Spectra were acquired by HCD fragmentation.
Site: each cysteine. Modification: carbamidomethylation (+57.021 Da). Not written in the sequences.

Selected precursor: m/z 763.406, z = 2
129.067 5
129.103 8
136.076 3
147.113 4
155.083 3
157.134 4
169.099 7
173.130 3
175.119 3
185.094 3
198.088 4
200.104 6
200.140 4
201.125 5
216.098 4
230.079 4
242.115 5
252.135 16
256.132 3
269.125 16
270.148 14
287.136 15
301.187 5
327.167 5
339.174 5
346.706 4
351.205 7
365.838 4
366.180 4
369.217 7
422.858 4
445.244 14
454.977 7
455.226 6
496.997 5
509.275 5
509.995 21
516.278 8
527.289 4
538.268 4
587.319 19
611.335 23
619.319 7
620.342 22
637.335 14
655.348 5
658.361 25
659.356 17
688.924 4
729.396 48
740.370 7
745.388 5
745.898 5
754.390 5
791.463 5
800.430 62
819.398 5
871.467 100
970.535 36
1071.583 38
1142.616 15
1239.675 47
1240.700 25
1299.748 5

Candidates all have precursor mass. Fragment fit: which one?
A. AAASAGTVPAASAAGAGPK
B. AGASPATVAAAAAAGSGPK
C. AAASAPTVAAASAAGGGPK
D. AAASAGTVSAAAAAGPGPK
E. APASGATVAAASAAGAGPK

AGASPATVAAAAAAGSGPK, choice B. Series b and y, matched ions: 5 for A, 19 for B, 2 for C, 2 for D and 13 for E.

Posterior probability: 99%
Interpreted peaks: 147.113 (y1) | 301.187 (y3) | 445.244 (y5) | 516.278 (y6) | 587.319 (y7) | 658.361 (y8) | 729.396 (y9) | 800.430 (y10) | 871.467 (y11) | 970.535 (y12) | 1071.583 (y13) | 1142.616 (y14) | 1239.675 (y15) | 620.342 (y15²⁺) | 129.067 (b2) | 200.104 (b3) | 287.136 (b4) | 455.226 (b6) | 655.348 (b8) | 129.103 (y1-H2O) | 527.289 (y13-H2O²⁺) | 611.335 (y15-H2O²⁺) | 269.125 (b4-H2O) | 366.180 (b5-H2O) | 538.268 (b7-H2O) | 637.335 (b8-H2O) | 754.390 (parent-H2O²⁺) | 155.083 (internal GP) | 169.099 (internal PA) | 173.130 (internal TV-CO) | 185.094 (internal SP) | 198.088 (internal GAS-H2O) | 201.125 (internal TV) | 216.098 (internal GAS) | 242.115 (internal SGP) | 252.135 (internal PAT-H2O) | 256.132 (internal ASP) | 270.148 (internal PAT) | 327.167 (internal ASPA) | 369.217 (internal PATV)